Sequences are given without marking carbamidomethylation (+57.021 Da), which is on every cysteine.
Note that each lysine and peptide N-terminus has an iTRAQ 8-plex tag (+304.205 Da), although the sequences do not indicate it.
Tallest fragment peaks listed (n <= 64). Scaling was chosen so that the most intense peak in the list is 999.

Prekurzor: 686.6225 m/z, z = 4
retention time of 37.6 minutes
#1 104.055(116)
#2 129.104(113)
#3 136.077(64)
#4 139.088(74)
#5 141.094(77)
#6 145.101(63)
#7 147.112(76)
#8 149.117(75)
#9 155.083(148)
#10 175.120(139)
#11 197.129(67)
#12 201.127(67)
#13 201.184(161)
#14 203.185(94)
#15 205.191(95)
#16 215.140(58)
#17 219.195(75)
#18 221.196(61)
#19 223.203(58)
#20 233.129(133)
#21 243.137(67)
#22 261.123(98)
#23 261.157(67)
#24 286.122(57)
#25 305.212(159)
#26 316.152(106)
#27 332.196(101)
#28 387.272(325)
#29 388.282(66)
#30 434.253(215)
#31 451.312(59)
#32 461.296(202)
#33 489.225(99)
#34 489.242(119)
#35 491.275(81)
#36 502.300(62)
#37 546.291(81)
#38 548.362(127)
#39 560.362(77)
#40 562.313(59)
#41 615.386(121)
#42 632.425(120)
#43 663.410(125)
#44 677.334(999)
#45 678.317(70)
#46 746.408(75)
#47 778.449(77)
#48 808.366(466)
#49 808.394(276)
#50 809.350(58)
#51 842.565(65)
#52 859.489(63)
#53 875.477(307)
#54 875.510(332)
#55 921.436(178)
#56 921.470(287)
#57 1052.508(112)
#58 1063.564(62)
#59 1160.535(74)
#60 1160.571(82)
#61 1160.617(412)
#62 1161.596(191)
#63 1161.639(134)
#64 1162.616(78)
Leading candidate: EGADMLMVKPGMPYLDIVR
Estimated confidence: very strong, 99%
Not ruled out: none in contention
Monoisotopic mass: 2742.4732 Da
Precursor mass error: -4.5 ppm
Share of listed intensity explained: 50%
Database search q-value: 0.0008
Taxon: Felis catus
Peaks accounted for: 175.120 (y1), 387.272 (y3), 502.300 (y4), 615.386 (y5), 778.449 (y6), 875.510 (y7), 1063.564 (y9), 1160.617 (y10), 434.253 (b1), 491.275 (b2), 562.313 (b3), 677.334 (b4), 808.394 (b5), 921.470 (b6), 1052.508 (b7), 243.137 (y4-NH3++), 155.083 (int(PG)), 233.129 (int(PY-CO)), 261.123 (int(PY)), 286.122 (int(PGM)), 104.055 (imm M), 136.077 (imm Y), 305.212 (cleaved tag)

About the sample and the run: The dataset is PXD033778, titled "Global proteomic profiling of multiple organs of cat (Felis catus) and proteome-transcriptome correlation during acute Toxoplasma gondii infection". The sample was obtained from Felis catus. enzyme=trypsin. Mass spectrometer: TripleTOF 5600.